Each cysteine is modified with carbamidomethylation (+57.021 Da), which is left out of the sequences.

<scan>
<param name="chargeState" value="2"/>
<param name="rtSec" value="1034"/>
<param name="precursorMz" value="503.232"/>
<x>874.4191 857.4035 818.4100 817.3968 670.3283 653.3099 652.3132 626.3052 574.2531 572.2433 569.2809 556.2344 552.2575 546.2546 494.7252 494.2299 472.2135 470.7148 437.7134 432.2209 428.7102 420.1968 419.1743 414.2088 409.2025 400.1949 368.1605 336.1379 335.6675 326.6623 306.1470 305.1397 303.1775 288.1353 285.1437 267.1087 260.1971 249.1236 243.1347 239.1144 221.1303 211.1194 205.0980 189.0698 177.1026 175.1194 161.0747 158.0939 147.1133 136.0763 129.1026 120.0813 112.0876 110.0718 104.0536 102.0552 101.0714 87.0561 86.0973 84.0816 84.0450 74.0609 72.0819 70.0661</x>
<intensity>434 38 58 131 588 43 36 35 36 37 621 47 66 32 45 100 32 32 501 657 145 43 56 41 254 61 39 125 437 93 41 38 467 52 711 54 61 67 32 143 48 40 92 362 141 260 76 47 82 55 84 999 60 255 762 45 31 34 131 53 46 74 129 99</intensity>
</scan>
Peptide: MGFTHEGAR, probability 0.99
Modified residues: none; Chemical formula: C42H64N14O13S; Monoisotopic mass: 1004.4498 Da; Bond coverage: 7 of 8; Protein's organism: Gibberella zeae; Residues the ladder does not order: G7-A8
Interpreted peaks:
  74.0609 immonium T
  84.0450 immonium E-H2O
  102.0552 immonium E
  104.0536 immonium M
  110.0718 immonium H
  112.0876 immonium R-NH3
  120.0813 immonium F
  158.0939 y1-NH3
  161.0747 a2
  175.1194 y1
  177.1026 int GF-CO
  189.0698 b2
  205.0980 int GF
  211.1194 int TH-CO
  221.1303 int FT-CO
  239.1144 int TH
  249.1236 int FT
  267.1087 int HE
  285.1437 y5 2+
  288.1353 int GFT-H2O
  303.1775 y3
  306.1470 int GFT
  326.6623 y6-H2O 2+
  335.6675 y6 2+
  336.1379 b3
  368.1605 int THE
  400.1949 y7-H2O 2+
  409.2025 y7 2+
  414.2088 y4-H2O
  419.1743 b4-H2O
  428.7102 y8-H2O 2+
  432.2209 y4
  437.7134 y8 2+
  494.2299 precursor-H2O 2+
  494.7252 precursor-NH3 2+
  552.2575 y5-NH3
  556.2344 b5-H2O
  569.2809 y5
  652.3132 y6-H2O
  670.3283 y6
  817.3968 y7
  874.4191 y8

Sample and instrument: The biological material was derived from Fusarium graminearum. Experimental condition: extract: stress granule-enriched fraction. Protease for the digest: trypsin. Note that the instrument was Q Exactive.